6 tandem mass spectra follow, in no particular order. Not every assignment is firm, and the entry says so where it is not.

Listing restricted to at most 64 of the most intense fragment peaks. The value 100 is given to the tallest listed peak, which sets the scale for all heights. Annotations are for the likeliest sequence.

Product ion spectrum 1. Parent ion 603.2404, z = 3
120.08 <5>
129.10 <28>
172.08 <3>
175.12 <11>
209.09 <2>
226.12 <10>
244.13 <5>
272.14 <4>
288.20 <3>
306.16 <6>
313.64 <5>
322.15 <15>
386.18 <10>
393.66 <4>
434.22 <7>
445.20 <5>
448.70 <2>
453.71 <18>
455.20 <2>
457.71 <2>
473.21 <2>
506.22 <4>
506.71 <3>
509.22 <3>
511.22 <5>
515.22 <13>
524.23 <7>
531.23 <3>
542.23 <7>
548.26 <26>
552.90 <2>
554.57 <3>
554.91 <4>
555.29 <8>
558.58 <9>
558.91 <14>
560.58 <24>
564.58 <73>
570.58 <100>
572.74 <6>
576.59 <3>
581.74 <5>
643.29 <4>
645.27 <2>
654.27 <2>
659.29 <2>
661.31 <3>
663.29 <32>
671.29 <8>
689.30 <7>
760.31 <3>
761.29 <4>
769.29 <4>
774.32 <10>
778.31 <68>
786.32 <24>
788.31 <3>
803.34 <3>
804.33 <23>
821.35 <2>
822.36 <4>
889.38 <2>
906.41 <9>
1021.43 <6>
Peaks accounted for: 175.12 = y1 +R, 306.16 = y2 +M, 434.22 = y3 +Q, 548.26 = y4 +N, 663.29 = y5 +D, 778.31 = y6 +D, 906.41 = y7 +K, 453.71 = y7(2+), 1021.43 = y8 +D, 511.22 = y8(2+), 272.14 = b2 +RD, 386.18 = b3 +N, 473.21 = b4 +S, 531.23 = y4-17, 760.31 = y6-18, 761.29 = y6-17, 889.38 = y7-17, 445.20 = y7-17(2+), 455.20 = b4-18, 542.23 = b5-98, 689.30 = b6-98, 804.33 = b7-98, 524.23 = b9-98(2+), 581.74 = b10-98(2+), 570.58 = precursor-98(3+), 244.13 = int DK, 506.22 = int FDKD, 120.08 = immonium F
Possible peptides:
- RDNSS[Phospho]FDKDDNQMR (0.70)
- RDNS[Phospho]SFDKDDNQMR (0.25)
Localization is not certain.

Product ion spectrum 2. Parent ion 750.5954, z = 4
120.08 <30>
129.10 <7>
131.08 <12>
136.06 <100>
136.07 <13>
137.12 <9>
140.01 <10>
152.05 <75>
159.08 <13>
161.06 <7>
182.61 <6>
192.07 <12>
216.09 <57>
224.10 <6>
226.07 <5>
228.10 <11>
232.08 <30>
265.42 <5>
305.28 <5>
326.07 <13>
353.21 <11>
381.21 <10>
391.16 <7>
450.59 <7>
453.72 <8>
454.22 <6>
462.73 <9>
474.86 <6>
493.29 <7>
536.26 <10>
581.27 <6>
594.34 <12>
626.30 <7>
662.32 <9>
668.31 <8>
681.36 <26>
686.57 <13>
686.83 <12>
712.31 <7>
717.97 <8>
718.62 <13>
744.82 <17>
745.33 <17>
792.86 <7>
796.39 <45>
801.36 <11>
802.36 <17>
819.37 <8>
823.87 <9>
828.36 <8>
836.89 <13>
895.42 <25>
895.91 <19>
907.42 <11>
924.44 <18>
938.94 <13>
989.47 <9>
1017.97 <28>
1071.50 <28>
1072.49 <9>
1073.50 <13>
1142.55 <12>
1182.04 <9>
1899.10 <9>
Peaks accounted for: 493.29 = y4, 594.34 = y5 +T, 681.36 = y6 +S, 796.39 = y7 +D, 924.44 = y8 +Q, 462.73 = y8(2+), 1071.50 = y9 +F, 536.26 = y9(2+), 1142.55 = y10 +A, 895.42 = y16(2+), 938.94 = y17(2+) +S, 626.30 = y17(3+), 989.47 = y18(2+) +T, 1017.97 = y19(2+) +G, 1182.04 = y22(2+) +EAQ, 159.08 = b2 +SA, 326.07 = b3 +S[Phospho], 137.12 = y1-18, 907.42 = y8-17, 453.72 = y8-18(2+), 454.22 = y8-17(2+), 802.36 = y14-18(2+), 1073.50 = y20-17(2+), 228.10 = b3-98, 668.31 = b7-98, 823.87 = b17-98(2+), 131.08 = a2, 391.16 = int FQD, 120.08 = immonium F, 895.91 = y16(2+) iso1
Possible peptides:
- SAS[Phospho]PTIEAQGTSPAHDNIAFQDSTSK[Label:13C(6)15N(2)]DK[Label:13C(6)15N(2)] (0.95)

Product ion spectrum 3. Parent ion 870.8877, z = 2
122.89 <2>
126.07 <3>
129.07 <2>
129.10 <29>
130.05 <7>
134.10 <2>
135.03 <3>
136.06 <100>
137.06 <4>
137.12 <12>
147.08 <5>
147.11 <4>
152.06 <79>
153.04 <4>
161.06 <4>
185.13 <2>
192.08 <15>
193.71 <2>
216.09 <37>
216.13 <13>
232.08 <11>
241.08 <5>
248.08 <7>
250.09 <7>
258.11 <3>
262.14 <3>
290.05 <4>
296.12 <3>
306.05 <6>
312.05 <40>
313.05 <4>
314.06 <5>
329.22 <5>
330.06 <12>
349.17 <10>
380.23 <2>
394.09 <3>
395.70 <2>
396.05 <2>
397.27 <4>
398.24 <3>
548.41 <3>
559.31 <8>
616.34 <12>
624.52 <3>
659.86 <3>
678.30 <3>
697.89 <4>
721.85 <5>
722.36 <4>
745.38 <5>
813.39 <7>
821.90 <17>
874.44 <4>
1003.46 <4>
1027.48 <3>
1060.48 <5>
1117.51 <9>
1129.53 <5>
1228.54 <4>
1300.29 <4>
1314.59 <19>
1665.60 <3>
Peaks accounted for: 147.11 = y1 +K, 262.14 = y2 +D, 349.17 = y3 +S, 559.31 = y5 +PL, 616.34 = y6 +G, 745.38 = y7 +E, 1003.46 = y9 +EE, 1060.48 = y10 +G, 1117.51 = y11 +G, 329.22 = b3 +LSK, 129.10 = y1-18, 1228.54 = y12-17, 1314.59 = y13-98, 721.85 = y14-98(2+), 398.24 = b4-98, 1027.48 = b10-98, 821.90 = precursor-98(2+), 722.36 = y14-98(2+) iso1
Possible peptides:
- LSKS[Phospho]QGGEEEGPLSDK (0.99)

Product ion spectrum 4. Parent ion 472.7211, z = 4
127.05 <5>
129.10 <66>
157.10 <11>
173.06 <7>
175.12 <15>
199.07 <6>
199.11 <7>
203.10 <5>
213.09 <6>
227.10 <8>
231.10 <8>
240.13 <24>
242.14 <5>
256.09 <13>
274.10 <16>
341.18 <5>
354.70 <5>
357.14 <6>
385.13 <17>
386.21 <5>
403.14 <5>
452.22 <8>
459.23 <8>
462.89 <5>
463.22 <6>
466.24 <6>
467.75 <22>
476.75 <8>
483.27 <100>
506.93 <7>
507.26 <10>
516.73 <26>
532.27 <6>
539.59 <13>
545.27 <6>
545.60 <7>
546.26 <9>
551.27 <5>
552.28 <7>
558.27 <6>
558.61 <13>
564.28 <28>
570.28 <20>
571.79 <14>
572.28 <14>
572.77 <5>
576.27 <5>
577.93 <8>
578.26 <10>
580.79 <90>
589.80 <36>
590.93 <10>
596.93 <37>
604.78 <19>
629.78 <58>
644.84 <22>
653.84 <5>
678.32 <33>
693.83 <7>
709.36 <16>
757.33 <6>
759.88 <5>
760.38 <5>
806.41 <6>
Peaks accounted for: 175.12 = y1 +R, 386.21 = y3 +PN, 483.27 = y4 +P, 242.14 = y4(2+), 516.73 = y8(2+), 629.78 = y10(2+) +PE, 693.83 = y11(2+) +K, 462.89 = y11(3+), 539.59 = y13(3+) +TE, 577.93 = y14(3+) +D, 596.93 = y15(3+) +G, 157.10 = b2 +VG, 466.24 = y4-17, 552.28 = y5-98, 354.70 = y6-98(2+), 467.75 = y8-98(2+), 532.27 = y9-98(2+), 580.79 = y10-98(2+), 644.84 = y11-98(2+), 759.88 = y13-98(2+), 129.10 = a2, 173.06 = int GD, 199.11 = int PE-28, 203.10 = int TE-28, 213.09 = int TE-18, 227.10 = int PE, 231.10 = int TE, 256.09 = int GDT-18, 274.10 = int GDT, 403.14 = int GDTE, 463.22 = y11(3+) iso1, 578.26 = y14(3+) iso1, 760.38 = y13-98(2+) iso1
Possible peptides:
- VGDTEKPEPERS[Phospho]PPNR (0.99)

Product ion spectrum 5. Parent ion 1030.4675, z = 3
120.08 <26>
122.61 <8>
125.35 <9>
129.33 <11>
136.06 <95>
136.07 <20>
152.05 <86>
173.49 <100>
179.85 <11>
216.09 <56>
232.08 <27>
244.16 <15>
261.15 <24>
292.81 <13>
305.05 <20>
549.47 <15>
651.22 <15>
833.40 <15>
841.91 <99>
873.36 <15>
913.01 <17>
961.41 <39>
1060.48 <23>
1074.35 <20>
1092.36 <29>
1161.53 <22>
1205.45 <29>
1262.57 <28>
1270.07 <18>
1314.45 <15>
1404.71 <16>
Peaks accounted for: no assignments
Possible peptides: none found

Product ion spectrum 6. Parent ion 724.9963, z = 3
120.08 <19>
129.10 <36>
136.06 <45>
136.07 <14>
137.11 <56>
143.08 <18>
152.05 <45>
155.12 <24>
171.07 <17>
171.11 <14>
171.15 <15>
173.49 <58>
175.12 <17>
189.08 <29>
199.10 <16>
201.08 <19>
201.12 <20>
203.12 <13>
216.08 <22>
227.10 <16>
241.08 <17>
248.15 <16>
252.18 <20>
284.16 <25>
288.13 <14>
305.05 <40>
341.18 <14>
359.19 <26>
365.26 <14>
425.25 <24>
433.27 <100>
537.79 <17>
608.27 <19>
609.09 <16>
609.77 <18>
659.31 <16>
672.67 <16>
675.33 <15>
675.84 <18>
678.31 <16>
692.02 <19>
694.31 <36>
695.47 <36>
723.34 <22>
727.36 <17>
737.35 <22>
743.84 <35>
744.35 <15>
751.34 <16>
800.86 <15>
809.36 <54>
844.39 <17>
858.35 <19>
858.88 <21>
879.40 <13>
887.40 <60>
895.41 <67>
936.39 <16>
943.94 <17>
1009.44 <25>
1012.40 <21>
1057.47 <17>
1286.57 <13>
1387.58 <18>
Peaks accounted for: 155.12 = y1 +K[Label:13C(6)15N(2)], 425.25 = y4 +NGV, 895.41 = y8, 1009.44 = y9 +N, 858.35 = y15(2+), 936.39 = y17(2+) +GV, 189.08 = b2 +ST, 359.19 = b4 +IG, 137.11 = y1-18, 608.27 = y11-98(2+), 1286.57 = y12-98, 694.31 = y13-98(2+), 809.36 = y15-98(2+), 858.88 = y16-98(2+), 887.40 = y17-98(2+), 943.94 = y18-98(2+), 171.07 = b2-18, 284.16 = b3-18, 341.18 = b4-18, 288.13 = int GVM
Possible peptides:
- STIGVMVTAS[Phospho]HNPEEDNGVK[Label:13C(6)15N(2)] (0.95)

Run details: The sample was sourced from Homo sapiens. Analysis was carried out on Orbitrap Fusion.